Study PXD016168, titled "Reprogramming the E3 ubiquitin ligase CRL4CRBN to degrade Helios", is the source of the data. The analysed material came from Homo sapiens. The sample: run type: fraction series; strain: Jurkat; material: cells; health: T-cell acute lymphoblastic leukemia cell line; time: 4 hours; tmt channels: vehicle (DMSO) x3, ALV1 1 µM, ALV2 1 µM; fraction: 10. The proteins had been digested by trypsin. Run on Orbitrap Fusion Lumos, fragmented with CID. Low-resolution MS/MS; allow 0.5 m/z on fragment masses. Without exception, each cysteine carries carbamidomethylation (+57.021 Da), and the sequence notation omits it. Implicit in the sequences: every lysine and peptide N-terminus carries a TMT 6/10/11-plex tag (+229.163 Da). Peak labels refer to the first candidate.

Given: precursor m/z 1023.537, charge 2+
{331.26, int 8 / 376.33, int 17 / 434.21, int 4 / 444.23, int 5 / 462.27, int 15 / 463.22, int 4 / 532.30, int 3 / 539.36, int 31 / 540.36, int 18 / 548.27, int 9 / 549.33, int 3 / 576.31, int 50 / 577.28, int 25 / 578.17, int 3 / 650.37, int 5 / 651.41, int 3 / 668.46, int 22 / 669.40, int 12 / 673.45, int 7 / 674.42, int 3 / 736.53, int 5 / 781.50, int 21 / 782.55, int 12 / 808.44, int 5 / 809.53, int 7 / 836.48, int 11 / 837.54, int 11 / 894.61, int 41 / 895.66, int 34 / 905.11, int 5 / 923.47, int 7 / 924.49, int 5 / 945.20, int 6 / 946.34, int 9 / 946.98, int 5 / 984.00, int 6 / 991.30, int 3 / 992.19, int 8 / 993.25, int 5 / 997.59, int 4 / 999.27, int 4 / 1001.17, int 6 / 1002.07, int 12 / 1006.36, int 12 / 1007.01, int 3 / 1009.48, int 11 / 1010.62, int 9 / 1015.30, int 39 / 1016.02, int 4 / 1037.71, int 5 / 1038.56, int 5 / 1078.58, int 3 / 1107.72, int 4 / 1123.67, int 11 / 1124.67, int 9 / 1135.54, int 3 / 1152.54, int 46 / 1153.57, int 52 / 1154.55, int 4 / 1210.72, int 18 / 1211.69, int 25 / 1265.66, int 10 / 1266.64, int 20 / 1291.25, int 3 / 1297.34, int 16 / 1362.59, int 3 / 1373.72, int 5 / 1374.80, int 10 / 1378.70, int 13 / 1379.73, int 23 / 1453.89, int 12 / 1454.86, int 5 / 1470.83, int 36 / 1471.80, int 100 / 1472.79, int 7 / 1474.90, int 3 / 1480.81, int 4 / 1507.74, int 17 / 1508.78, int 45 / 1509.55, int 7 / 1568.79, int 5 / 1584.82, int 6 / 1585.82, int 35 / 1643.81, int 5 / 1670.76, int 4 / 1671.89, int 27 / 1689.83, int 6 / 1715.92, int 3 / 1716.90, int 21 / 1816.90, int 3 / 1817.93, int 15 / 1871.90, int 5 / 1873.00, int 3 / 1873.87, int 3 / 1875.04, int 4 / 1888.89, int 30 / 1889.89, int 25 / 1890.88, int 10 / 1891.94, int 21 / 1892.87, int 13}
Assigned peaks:
331.26 b1
376.33 y1
434.21 a2
444.23 b2-H2O
462.27 b2
463.22 b2 13C
539.36 y2
548.27 a3
576.31 b3
577.28 b3 13C
650.37 y3-H2O
668.46 y3
669.40 y3 13C
673.45 b4
674.42 b4 13C
781.50 y4
782.55 y4 13C
808.44 a5
836.48 b5
894.61 y5
923.47 b6
1009.48 y6 or a7
1123.67 y7
1124.67 y7 13C
1135.54 b8-NH3
1152.54 b8
1210.72 y8
1265.66 b9
1373.72 y9
1378.70 b10
1470.83 y10
1507.74 b11
1584.82 y11
1670.76 b12
1715.92 y12
Sequence: TMNPYSNDILEYK, very strong, 99%
Mods: only the fixed ones; Chemical formula: C86[13C]8H146N18[15N]2O28S; Share of listed intensity explained: 38%; Cleavages seen: 11 of 12; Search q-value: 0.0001; Source protein: Centrosomal protein of 41 kDa (CEP41, Q9BYV8); Protein's organism: Homo sapiens; Precursor neutral mass: 2045.059 Da